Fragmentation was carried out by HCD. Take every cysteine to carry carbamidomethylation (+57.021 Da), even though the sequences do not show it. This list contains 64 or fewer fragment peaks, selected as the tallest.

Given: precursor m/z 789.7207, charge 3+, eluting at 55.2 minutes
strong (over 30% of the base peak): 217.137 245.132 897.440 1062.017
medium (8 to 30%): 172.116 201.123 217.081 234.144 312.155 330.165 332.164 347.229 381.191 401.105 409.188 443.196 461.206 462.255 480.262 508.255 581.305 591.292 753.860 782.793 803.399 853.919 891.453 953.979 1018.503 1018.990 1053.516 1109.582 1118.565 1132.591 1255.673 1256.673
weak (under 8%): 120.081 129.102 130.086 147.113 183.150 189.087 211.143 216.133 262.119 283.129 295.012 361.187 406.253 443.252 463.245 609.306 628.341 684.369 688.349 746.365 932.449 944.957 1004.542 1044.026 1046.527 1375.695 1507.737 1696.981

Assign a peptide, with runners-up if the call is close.
MLSELSTVMNEQITGRDDLSK
How sure: 99%
Also possible: -

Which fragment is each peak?
a2 = 217.137; y19^2+ = 1062.017; y16^2+ = 897.440; b2 = 245.132; y17^2+ = 953.979; int. LSE = 330.165; y15^2+ = 853.919; int. SE = 217.081; y13^2+ = 753.860; b4-H2O = 443.196; y8 = 891.453; y2 = 234.144; y18^2+ = 1018.503; int. LS = 201.123; y3 = 347.229; y19-NH3^2+ = 1053.516; y14^2+ = 803.399; y20^2+ = 1118.565; b3 = 332.164; y4 = 462.255; int. LSE-H2O = 312.155; b4 = 461.206; y10 = 1132.591; y1-H2O = 129.102; int. ST = 189.087; y1 = 147.113; y9 = 1004.542; y12^2+ = 688.349; y1-NH3 = 130.086; int. LSEL = 443.252; y2-H2O = 216.133; y12 = 1375.695